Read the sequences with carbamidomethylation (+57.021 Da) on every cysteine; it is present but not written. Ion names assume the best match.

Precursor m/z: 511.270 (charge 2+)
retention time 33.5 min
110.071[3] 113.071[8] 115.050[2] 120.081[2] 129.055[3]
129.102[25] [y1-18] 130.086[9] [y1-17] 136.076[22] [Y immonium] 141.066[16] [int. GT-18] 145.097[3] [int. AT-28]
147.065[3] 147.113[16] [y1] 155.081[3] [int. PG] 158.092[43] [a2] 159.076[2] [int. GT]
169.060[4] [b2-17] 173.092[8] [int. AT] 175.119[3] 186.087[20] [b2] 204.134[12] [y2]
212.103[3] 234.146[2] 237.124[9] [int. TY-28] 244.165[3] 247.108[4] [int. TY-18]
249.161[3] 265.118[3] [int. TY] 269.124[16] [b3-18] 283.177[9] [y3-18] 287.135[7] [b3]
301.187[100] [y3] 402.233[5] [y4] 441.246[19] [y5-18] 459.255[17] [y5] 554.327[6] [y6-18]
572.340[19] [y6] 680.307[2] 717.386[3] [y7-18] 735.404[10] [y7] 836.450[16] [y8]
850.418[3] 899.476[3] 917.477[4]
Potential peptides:
1) NATYIGTPGK	0.99
Modified residues: none
Formula: C45H72N12O15
Calculated monoisotopic mass: 1020.5240 Da
Share of listed intensity explained: 90%
Backbone bonds with an ion: 8 of 9
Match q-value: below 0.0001
Protein: Fructose-bisphosphate aldolase (FBA7, A0A3Q7HX95)
Order not fixed by the main ion series: N1-A2

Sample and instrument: Biological source: Solanum lycopersicum. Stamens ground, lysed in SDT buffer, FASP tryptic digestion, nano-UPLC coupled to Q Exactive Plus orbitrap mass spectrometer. Conditions of this sample: strain: Micro-Tom; material: stamens from 10 mm floral buds. Enzymatic digestion was performed using trypsin.